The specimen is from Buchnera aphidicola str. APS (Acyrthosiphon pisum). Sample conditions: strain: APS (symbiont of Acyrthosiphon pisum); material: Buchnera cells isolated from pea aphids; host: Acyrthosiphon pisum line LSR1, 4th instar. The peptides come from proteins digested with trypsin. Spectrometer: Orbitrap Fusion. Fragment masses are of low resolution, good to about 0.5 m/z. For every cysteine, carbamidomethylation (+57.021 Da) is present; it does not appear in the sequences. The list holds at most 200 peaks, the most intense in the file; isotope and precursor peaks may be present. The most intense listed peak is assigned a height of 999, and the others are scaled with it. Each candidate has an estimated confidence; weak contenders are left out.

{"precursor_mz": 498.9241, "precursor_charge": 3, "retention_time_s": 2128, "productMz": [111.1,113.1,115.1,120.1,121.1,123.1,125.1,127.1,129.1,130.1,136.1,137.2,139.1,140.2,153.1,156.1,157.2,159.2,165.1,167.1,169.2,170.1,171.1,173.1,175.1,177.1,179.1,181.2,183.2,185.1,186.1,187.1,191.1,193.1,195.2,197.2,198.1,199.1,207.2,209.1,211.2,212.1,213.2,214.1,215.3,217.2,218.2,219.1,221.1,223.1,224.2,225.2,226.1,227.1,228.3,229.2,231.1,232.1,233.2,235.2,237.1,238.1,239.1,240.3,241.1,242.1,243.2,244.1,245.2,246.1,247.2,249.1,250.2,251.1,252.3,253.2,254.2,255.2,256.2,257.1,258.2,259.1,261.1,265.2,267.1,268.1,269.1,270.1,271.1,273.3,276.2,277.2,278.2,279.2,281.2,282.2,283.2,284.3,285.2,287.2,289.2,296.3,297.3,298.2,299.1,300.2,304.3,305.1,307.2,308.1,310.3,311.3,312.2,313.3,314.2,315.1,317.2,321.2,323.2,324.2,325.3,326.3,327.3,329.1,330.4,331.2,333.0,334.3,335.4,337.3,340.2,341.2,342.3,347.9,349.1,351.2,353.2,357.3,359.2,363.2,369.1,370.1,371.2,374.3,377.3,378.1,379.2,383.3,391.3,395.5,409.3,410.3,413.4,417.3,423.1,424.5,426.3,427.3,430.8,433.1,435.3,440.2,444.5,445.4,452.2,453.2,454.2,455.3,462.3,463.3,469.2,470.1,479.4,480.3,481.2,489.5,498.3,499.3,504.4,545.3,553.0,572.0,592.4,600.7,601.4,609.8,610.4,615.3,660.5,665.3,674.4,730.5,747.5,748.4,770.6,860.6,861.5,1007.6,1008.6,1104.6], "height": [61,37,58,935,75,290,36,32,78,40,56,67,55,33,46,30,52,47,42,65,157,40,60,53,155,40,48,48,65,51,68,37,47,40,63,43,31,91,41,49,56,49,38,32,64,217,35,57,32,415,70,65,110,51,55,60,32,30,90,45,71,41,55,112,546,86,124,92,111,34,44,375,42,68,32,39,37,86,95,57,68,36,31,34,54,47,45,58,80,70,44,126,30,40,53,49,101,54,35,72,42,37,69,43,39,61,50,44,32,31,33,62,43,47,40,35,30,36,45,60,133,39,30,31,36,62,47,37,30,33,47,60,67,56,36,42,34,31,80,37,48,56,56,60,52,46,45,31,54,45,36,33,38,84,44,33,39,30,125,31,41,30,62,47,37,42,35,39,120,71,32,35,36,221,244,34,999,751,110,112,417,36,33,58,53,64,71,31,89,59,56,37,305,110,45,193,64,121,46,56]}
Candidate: FENPFLSDKLER (confidence 99%)
Modifications: none | Monoisotopic mass: 1493.7514 Da | Precursor mass error: -0.6 ppm | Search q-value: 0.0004 | Precursor neutral mass: 1493.750 Da | Residues the ladder does not order: F1-E2, L10-E11
Assigned peaks: imm. F at 120.1; y9 2+ at 553.0; a2 at 249.1; y6 at 747.5; y7 at 860.6; y1 at 175.1; b2 at 277.2; y7 2+ at 430.8; y8 at 1007.6; y4 at 545.3; y8 2+ at 504.4; y5 at 660.5; y3 at 417.3; y7 iso1 at 861.5; y9 at 1104.6; b3 at 391.3; y8 iso1 at 1008.6